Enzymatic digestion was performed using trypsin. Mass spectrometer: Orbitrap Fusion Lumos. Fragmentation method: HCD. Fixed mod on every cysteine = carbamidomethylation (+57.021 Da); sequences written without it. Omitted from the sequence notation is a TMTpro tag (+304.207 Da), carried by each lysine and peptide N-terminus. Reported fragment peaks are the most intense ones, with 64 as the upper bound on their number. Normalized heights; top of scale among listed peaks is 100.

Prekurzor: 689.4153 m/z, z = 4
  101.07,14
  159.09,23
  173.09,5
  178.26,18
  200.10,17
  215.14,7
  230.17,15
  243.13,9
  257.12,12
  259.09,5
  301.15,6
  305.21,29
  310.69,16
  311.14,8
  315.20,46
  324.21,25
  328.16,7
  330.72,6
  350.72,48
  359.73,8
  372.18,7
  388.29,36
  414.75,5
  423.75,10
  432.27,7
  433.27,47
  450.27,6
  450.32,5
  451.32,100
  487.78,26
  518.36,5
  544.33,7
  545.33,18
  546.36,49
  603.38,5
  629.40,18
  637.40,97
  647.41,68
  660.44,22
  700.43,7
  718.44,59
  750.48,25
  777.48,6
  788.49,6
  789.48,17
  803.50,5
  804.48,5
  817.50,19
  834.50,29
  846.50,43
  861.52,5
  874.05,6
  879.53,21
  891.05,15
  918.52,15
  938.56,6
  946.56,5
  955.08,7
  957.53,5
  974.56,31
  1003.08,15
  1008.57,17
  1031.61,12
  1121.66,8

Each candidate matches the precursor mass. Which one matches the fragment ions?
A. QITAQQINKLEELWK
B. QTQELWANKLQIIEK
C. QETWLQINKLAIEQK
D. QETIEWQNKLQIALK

A (QITAQQINKLEELWK). Matched b and y ion counts: 20 for A, 3 for B, 2 for C and 2 for D.

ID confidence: 99%
Matched peaks: immonium Q (101.07), immonium W (159.09), int. TA (173.09), int. AQ (200.10), int. IT (215.14), int. LE (243.13), int. QQ (257.12), int. EE (259.09), int. TAQ (301.15), whole tag (305.21), y2-NH3 2+ (310.69), int. AQQ (328.16), int. LEE (372.18), b1 (433.27), y1 (451.32), a2 (518.36), b2 (546.36), b3-H2O (629.40), y2 (637.40), b3 (647.41), int. INK (660.44), b4-H2O (700.43), b4 (718.44), y3 (750.48), y7 2+ (777.48), int. QINK (788.49), int. NKLE (789.48), int. KLEE (804.48), b9 2+ (817.50), y8 2+ (834.50), b5 (846.50), y4-H2O (861.52), b10 2+ (874.05), y4 (879.53), y9 2+ (891.05), b11 2+ (938.56), y10-NH3 2+ (946.56), y10 2+ (955.08), b6-NH3 (957.53), b6 (974.56), b12 2+ (1003.08), y5 (1008.57), y6 (1121.66)